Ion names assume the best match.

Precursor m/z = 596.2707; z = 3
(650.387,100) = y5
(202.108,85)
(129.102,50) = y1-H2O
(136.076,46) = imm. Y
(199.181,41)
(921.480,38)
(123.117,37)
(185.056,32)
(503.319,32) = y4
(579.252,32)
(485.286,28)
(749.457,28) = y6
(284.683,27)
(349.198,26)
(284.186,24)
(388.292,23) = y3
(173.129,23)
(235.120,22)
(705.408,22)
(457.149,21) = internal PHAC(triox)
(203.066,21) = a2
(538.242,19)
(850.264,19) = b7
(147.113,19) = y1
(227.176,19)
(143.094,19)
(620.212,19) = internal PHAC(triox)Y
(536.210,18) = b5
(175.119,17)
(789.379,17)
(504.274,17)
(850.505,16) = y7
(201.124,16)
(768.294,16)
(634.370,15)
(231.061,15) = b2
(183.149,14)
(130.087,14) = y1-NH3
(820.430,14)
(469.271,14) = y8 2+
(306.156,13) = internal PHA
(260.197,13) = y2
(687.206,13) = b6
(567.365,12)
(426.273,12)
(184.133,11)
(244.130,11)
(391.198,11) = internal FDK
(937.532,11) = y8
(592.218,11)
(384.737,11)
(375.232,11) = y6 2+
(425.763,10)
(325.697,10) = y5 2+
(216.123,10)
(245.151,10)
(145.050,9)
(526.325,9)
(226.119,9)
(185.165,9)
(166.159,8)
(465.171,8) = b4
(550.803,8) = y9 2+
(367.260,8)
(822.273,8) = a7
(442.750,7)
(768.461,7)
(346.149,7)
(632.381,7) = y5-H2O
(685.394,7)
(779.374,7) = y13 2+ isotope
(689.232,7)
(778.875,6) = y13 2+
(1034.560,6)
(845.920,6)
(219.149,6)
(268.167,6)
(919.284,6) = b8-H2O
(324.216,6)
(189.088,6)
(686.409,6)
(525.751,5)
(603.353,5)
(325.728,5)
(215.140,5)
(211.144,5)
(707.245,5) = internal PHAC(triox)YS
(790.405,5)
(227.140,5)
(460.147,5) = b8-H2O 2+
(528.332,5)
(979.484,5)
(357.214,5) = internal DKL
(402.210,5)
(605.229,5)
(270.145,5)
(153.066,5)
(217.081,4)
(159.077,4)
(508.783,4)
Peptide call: DDPHAC(triox)YSTVFDKLK
P(correct): 0.90
Modifications: trioxidation on C6 | Elemental formula: C77H115N19O28S | Precursor error: +1.3 ppm | Share of listed intensity explained: 39% | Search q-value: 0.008 | From protein: Albumin (ALB, P02769) | Location: 387-401 | Neutral mass: 1785.790 Da | Order taken from the database: P3-H4

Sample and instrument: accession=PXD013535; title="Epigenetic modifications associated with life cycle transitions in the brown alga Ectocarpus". The analysed material came from Ectocarpus siliculosus. Experimental condition: strain: Ec32; material: histones from isolated nuclei; extract: acid-extracted histones, SDS-PAGE gel band, protease digest. The peptides result from digestion with trypsin. Acquired on Q Exactive HF-X with HCD.